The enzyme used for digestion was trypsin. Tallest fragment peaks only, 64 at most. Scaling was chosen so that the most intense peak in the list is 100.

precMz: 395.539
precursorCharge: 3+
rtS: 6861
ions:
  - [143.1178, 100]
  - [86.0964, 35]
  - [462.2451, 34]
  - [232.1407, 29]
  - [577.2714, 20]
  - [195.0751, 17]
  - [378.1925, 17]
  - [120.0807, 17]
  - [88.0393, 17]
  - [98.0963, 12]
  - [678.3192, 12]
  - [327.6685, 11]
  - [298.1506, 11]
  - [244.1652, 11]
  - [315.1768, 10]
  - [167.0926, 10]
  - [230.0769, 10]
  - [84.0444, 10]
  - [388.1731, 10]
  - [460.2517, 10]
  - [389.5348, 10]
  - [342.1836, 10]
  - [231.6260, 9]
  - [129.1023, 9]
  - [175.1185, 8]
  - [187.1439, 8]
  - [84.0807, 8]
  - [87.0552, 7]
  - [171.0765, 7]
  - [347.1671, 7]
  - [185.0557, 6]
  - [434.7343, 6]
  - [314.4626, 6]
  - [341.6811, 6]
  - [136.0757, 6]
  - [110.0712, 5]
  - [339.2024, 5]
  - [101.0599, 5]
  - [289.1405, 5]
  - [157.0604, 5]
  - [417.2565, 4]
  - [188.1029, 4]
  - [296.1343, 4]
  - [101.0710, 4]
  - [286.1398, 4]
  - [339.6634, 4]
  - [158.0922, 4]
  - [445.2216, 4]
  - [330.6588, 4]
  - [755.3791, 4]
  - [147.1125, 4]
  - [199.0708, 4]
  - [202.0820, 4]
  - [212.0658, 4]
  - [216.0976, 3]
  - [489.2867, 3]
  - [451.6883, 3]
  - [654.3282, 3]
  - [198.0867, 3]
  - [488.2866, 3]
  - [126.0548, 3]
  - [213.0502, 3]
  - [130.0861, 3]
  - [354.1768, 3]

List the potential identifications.
QSTITH[+57.0215]IDGR
Match probability: 90%

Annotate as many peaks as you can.
84.04 -> Q-17 immonium, 86.10 -> L/I immonium, 88.04 -> D immonium, 101.07 -> a1, 110.07 -> H immonium, 158.09 -> y1-17, 175.12 -> y1, 188.10 -> a2, 198.09 -> b2-18, 199.07 -> b2-17, 216.10 -> b2, 232.14 -> y2, 286.14 -> IDG internal, 327.67 -> y5^2+, 347.17 -> y3, 354.18 -> b6-18^2+, 378.19 -> y6^2+, 389.53 -> prec-18^3+, 434.73 -> y7^2+, 460.25 -> y4, 654.33 -> y5, 755.38 -> y6

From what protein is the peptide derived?
Large ribosomal subunit protein uL18 (rplR, P56043, Helicobacter pylori), residues 53 to 62.

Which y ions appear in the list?
y1, y2, y3, y4, y5, y6 and y7.